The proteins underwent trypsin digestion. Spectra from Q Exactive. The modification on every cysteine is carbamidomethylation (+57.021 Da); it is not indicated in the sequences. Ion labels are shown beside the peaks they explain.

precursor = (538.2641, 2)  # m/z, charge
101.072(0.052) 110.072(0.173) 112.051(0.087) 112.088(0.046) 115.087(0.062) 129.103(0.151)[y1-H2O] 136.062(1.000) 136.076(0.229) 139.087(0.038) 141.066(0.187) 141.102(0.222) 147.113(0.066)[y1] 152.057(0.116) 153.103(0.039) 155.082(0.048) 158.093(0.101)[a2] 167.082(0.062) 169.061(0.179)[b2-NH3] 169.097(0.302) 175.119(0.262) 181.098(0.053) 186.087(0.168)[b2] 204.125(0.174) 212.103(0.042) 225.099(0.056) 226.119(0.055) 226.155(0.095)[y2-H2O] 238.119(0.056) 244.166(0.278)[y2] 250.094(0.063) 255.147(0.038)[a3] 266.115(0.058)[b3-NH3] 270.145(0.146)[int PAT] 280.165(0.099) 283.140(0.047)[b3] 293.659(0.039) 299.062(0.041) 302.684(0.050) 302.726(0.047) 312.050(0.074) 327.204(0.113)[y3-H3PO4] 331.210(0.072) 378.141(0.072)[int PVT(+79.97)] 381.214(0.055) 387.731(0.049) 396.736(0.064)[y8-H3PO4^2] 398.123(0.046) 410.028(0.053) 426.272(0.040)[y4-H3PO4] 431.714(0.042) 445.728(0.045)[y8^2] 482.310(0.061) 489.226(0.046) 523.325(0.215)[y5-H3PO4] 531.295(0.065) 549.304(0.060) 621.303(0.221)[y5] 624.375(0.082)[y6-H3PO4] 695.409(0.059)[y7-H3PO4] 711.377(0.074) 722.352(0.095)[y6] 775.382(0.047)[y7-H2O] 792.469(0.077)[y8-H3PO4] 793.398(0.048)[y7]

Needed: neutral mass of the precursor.
Computed: 1074.514 Da. Method: (m/z − 1.00728) × 2.

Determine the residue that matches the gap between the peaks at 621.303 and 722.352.
A difference of 101.049 is observed; it matches threonine (T), residue mass 101.048.

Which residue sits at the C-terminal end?
K (lysine).

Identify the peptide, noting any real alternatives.
ANPATPVT(+79.97)PK
Confidence: 99%